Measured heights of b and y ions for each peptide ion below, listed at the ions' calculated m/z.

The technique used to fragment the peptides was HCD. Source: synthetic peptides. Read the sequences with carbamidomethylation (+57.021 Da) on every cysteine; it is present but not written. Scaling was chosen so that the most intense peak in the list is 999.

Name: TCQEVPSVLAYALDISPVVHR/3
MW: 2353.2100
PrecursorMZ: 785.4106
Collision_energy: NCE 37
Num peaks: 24
175.119 362 y1
262.086 579 b2
304.187 74 y5 2+
312.178 193 y2
390.144 282 b3
411.246 157 y3
510.315 46 y4
518.301 37 y9 2+
519.187 472 b4
607.367 737 y5
618.255 301 b5
694.399 905 y6
802.340 108 b7
807.484 999 y7
868.988 31 y16 2+
901.408 291 b8
922.510 972 y8
1035.595 787 y9
1085.530 80 b10
1106.632 756 y10
1269.695 539 y11
1340.732 466 y12
1453.816 209 y13
1736.969 77 y16

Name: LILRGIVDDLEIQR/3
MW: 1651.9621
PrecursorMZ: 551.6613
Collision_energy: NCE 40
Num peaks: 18
175.119 822 y1
227.175 532 b2
303.178 336 y2
416.262 724 y3
496.361 66 b4
545.304 999 y4
553.382 134 b5
657.362 77 y11 2+
658.388 379 y5
666.466 292 b6
713.904 377 y12 2+
765.535 64 b7
770.446 284 y13 2+
773.415 294 y6
880.561 208 b8
888.442 287 y7
987.511 78 y8
995.588 598 b9

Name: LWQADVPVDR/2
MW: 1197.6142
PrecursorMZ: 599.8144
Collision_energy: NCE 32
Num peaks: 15
175.119 223 y1
290.146 23 y2
300.171 470 b2
389.214 11 y3
428.229 111 b3
450.233 18 y8 2+
486.267 633 y4
499.266 27 b4
543.272 33 y9 2+
585.336 639 y5
614.293 20 b5
700.362 393 y6
771.400 735 y7
899.458 999 y8
1085.537 35 y9

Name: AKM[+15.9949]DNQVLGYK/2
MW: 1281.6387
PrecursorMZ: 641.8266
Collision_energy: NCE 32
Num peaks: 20
147.113 477 y1
200.139 824 b2
310.176 322 y2
347.175 89 b3
367.198 923 y3
462.202 85 b4
480.282 591 y4
542.261 93 y9 2+
576.245 61 b5
579.350 190 y5
606.308 446 y10 2+
704.303 67 b6
707.409 121 y6
803.372 114 b7
821.452 292 y7
916.456 111 b8
936.479 634 y8
973.477 122 b9
1083.514 999 y9
1136.541 90 b10

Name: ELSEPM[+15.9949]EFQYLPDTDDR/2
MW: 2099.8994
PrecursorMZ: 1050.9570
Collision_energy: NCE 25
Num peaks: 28
175.119 29 y1
243.134 31 b2
290.146 52 y2
330.166 21 b3
405.173 24 y3
459.209 33 b4
506.221 62 y4
556.261 2 b5
621.247 24 y5
703.297 13 b6
718.300 999 y6
773.330 3 y12 2+
821.856 669 y13 2+
831.384 225 y7
886.378 22 y14 2+
929.894 28 y15 2+
979.408 32 b8
994.448 153 y8
1107.466 32 b9
1122.506 106 y9
1269.575 77 y10
1270.530 76 b10
1383.614 87 b11
1398.617 36 y11
1545.653 11 y12
1642.705 103 y13
1771.748 3 y14
1858.780 3 y15

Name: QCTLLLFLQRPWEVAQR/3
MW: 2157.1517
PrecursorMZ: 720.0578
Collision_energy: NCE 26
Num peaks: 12
175.119 57 y1
289.096 119 b2
390.144 38 b3
521.283 103 y8 2+
585.312 281 y9 2+
641.854 344 y10 2+
715.389 906 y11 2+
771.931 999 y12 2+
828.473 720 y13 2+
885.015 222 y14 2+
935.539 573 y15 2+
1015.554 95 y16 2+

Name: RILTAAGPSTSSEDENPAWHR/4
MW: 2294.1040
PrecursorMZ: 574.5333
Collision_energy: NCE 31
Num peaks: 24
175.119 167 y1
312.178 191 y2
313.703 74 b6 2+
333.677 223 y5 2+
342.214 92 b7 2+
383.277 35 b3
484.324 110 b4
498.257 292 y3
538.238 320 y14 3+
555.361 735 b5
557.245 195 y15 3+
569.294 167 y4
620.771 152 y10 2+
626.398 478 b6
664.287 190 y11 2+
666.347 484 y5
683.420 999 b7
714.811 279 y12 2+
758.327 231 y13 2+
780.390 128 y6
806.853 314 y14 2+
835.364 194 y15 2+
909.433 89 y7
1024.459 97 y8

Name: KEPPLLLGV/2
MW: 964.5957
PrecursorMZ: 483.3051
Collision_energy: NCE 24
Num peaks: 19
118.086 177 y1
175.108 999 y2
258.145 71 b2
283.171 12 b5 2+
288.192 382 y3
339.713 186 b6 2+
355.198 45 b3
396.255 243 b7 2+
401.276 50 y4
424.766 261 b8 2+
452.250 13 b4
514.360 7 y5
565.334 229 b5
611.413 45 y6
678.419 986 b6
708.465 203 y7
791.503 524 b7
837.508 1 y8
848.524 184 b8

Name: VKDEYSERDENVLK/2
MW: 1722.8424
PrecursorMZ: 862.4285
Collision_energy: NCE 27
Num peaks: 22
147.113 125 y1
228.171 94 b2
260.197 366 y2
359.265 45 y3
472.240 56 b4
473.308 116 y4
602.351 156 y5
683.299 312 b11 2+
691.333 361 y11 2+
732.834 727 b12 2+
748.847 362 y12 2+
789.376 999 b13 2+
812.894 108 y13 2+
873.479 76 y7
1089.553 72 y9
1122.506 164 b9
1251.549 126 b10
1252.617 104 y10
1365.592 99 b11
1464.660 351 b12
1496.686 106 y12
1577.744 181 b13

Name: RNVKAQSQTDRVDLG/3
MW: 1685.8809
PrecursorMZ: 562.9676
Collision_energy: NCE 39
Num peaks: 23
189.123 107 y2
249.661 14 b4 2+
271.151 222 b2
285.180 299 b5 2+
349.209 58 b6 2+
370.220 999 b3
392.725 86 b7 2+
498.315 437 b4
559.320 293 y5
564.791 46 b10 2+
569.352 218 b5
642.842 95 b11 2+
659.341 21 y12 2+
674.347 221 y6
692.376 31 b12 2+
697.410 145 b6
749.890 367 b13 2+
775.394 619 y7
784.442 26 b7
903.453 245 y8
990.485 519 y9
1118.544 43 y10
1189.581 59 y11

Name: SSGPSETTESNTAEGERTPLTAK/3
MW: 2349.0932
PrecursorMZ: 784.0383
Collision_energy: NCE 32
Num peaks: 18
147.113 297 y1
175.071 144 b2
218.150 308 y2
319.198 215 y3
486.777 96 y9 2+
529.334 150 y5
637.341 95 y12 2+
694.362 90 y13 2+
737.878 420 y14 2+
802.400 348 y15 2+
852.924 615 y16 2+
903.447 999 y17 2+
967.969 264 y18 2+
972.547 175 y9
1011.485 435 y19 2+
1088.522 95 y21 2+
1101.590 99 y10
1172.627 109 y11

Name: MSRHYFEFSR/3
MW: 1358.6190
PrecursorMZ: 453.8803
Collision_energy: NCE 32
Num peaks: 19
175.119 499 y1
256.624 188 b4 2+
262.151 217 y2
338.155 237 b5 2+
375.181 459 b3
409.219 762 y3
411.689 85 b6 2+
476.211 101 b7 2+
493.230 86 y7 2+
512.240 855 b4
538.262 999 y4
571.281 112 y8 2+
614.797 922 y9 2+
675.303 246 b5
685.330 838 y5
822.372 28 b6
848.394 165 y6
951.414 24 b7
985.453 48 y7